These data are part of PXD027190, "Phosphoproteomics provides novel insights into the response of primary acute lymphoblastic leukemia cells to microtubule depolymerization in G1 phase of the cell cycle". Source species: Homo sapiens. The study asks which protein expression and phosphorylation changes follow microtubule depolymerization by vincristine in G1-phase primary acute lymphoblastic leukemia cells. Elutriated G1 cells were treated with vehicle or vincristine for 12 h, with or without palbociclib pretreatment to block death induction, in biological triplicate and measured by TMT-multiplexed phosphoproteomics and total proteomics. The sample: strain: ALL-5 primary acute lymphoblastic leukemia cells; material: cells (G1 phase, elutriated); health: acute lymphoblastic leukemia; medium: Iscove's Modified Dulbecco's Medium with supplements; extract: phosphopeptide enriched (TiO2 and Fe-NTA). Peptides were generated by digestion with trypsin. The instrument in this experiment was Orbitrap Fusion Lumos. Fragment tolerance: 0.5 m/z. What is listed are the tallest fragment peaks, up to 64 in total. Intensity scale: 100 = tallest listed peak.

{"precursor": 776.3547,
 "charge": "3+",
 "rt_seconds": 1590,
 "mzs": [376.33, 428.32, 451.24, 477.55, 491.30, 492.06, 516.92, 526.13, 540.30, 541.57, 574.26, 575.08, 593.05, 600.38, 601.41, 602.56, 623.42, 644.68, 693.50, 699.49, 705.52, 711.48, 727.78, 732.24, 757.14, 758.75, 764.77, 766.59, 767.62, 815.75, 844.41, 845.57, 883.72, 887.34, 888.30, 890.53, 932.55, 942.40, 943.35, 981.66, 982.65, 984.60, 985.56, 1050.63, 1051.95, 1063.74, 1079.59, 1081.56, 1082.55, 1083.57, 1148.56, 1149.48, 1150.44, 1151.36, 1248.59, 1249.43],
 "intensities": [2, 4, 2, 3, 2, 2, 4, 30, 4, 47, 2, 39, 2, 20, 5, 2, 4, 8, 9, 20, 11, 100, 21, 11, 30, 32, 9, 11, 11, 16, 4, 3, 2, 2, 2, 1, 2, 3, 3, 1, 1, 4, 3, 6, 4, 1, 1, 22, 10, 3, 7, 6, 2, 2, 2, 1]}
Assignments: y4 428.32, b7-H3PO4++ 491.30, b7++ 540.30, y11++ 541.57, b8-H3PO4++ 575.08, b4-H3PO4 600.38, b4-H3PO4 13C 601.41, b9-H3PO4++ 623.42, y13-H3PO4++ 644.68, y13++ 693.50, y7 699.49, b11++ 764.77, y15++ 815.75, b6-H3PO4 844.41, b6-H3PO4 13C 845.57, y9 887.34, y9 13C 888.30, b6 942.40, y10 984.60, y10 13C 985.56, y11 1081.56, y11 13C 1082.55, b8-H3PO4 1148.56, b8-H3PO4 13C 1149.48, y12 1248.59, y12 13C 1249.43
Leading candidate: [TMT6plex]-AMVS[Phospho]PFHS[Phospho]PPSTPSSPGVR
Chance of being right: 99%
PTMs: a TMT 6/10/11-plex tag on the N-terminus, phosphorylation on S4 and phosphorylation on S8 | Elemental formula: C93[13C]4H154N25[15N]O34P2S | Calculated monoisotopic mass: 2326.0421 Da | Precursor mass error: +0.1 ppm | Cleavages seen: 9 of 18 | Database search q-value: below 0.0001 | Taxon: Homo sapiens | Order taken from the database: A1-S4, P5-F6, P13-S15, P16-R19